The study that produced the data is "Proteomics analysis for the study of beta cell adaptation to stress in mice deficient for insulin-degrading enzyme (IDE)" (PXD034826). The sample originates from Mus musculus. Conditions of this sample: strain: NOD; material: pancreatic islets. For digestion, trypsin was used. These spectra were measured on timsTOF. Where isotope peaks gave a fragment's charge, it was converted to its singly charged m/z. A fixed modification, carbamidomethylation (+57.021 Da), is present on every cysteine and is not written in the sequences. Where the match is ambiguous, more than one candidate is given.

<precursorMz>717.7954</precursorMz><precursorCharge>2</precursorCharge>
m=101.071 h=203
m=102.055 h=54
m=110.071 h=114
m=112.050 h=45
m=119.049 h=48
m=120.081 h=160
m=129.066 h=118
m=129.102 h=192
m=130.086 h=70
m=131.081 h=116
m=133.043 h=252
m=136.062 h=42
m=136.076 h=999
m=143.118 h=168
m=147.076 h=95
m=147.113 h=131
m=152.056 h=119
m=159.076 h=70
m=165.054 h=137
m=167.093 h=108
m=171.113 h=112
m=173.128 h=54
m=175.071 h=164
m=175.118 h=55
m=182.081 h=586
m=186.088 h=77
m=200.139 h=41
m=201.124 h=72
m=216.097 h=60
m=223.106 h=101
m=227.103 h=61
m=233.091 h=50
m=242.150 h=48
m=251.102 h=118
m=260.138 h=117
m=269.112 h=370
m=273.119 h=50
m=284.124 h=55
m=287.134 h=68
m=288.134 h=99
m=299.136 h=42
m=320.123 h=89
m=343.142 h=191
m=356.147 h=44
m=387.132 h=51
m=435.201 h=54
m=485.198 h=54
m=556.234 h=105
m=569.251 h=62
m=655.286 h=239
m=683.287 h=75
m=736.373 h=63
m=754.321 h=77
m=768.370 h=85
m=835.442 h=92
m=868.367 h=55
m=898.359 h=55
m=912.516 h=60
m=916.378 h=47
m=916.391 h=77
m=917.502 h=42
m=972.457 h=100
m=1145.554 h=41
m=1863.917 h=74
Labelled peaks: y1 182.081, y2 269.112, y3 356.147, b2 201.124, b9 916.378, y2-H2O 251.102, b3-H2O 343.142, b9-H2O 898.359, a2 173.128, int. SNA 273.119, int. PEG 284.124, int. CPE 387.132, int. PEGSN 485.198, int. PEGSNA 556.234, imm E 102.055, imm C(cam) 133.043, imm Y 136.076
Call: ISCPEGSNAYSSY
Reliability: highly likely, 90%
Modified residues: only the fixed ones | Chemical formula: C60H87N15O24S | Calculated monoisotopic mass: 1433.5769 Da | Share of listed intensity explained: 42% | Cleavages seen: 5 of 12 | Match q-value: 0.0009 | Taxon: Mus musculus | Measured neutral mass: 1433.576 Da | Termini: one end was not made by the enzyme | Residues whose order the peaks leave open: I1-S2, C3-A9